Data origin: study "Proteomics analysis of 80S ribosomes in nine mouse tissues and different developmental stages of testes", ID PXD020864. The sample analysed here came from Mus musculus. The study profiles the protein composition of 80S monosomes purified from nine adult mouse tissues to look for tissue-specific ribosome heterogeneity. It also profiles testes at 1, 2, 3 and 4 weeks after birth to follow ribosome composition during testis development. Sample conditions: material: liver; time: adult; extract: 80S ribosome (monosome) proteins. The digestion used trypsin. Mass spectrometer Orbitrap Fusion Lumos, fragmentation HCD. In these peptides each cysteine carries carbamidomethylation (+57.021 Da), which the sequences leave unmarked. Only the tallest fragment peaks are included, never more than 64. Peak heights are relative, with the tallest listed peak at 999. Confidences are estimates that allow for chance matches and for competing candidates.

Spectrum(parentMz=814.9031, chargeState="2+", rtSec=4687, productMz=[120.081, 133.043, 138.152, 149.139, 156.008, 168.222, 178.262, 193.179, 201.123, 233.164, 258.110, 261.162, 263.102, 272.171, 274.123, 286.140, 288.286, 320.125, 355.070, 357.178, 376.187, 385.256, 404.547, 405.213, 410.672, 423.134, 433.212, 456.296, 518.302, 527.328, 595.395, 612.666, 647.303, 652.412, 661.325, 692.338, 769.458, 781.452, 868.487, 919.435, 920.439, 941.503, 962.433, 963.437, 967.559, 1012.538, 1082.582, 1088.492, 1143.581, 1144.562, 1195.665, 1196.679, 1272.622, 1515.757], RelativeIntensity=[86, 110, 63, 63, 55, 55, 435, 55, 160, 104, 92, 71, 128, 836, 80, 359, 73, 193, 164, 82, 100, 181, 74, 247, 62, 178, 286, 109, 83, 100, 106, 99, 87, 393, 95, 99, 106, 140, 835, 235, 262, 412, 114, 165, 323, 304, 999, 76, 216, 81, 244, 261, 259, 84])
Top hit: DLQEMAGDEIAALPR
Assignment confidence: confident, 99%
Formula: C68H113N19O25S
Monoisotopic mass: 1627.7876 Da
Precursor error: +2.5 ppm
Explained intensity: 27%
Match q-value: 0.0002
Organism: Mus musculus
Precursor neutral mass: 1627.792 Da
Fragment assignments: 272.171 = y_2; 385.256 = y_3; 456.296 = y_4; 527.328 = y_5; 769.458 = y_7; 941.503 = y_9; 1012.538 = y_10; 1143.581 = y_11; 1272.622 = y_12; 357.178 = b_3; 692.338 = y_13-NH3++; 201.123 = a_2